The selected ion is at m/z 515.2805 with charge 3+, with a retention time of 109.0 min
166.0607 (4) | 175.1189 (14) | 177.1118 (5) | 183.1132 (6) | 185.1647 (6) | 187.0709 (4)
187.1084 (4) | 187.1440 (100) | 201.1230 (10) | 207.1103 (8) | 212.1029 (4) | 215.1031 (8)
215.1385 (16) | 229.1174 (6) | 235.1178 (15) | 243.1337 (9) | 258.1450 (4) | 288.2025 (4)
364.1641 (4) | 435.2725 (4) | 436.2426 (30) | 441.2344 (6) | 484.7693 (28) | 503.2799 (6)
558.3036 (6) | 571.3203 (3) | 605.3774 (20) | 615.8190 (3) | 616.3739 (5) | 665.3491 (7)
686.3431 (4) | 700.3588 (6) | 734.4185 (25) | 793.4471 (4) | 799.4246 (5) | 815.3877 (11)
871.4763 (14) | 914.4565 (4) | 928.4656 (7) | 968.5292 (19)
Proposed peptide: TIVDFPHEGILFR
Probability: 99%
Mass error: +0.1 ppm
Matched intensity: 72%
Backbone bonds with an ion: 9 of 12
Source protein: Adenine phosphoribosyltransferase (apt, Q5LNY7)
Position in protein: 13-25
Species: Ruegeria pomeroyi
Measured neutral mass: 1542.820 Da
Labelled peaks: 175.1189: y_1, 187.0709: internal EG, 187.1084: internal VD-CO, 187.1440: a_2, 215.1031: internal VD, 215.1385: b_2, 235.1178: internal PH, 364.1641: internal PHE, 435.2725: y_3, 436.2426: y_7++, 484.7693: y_8++, 558.3036: y_9++, 605.3774: y_5, 615.8190: y_10++, 665.3491: y_11++, 734.4185: y_6, 871.4763: y_7, 968.5292: y_8

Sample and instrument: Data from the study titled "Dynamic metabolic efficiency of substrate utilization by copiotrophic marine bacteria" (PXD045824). Species listed for the study: Alteromonas macleodii and Ruegeria pomeroyi DSS-3. Sample conditions: strain: DSS-3; material: cells; medium: acetate. Peptides were generated by digestion with trypsin. What were the spectra measured on? Orbitrap Fusion.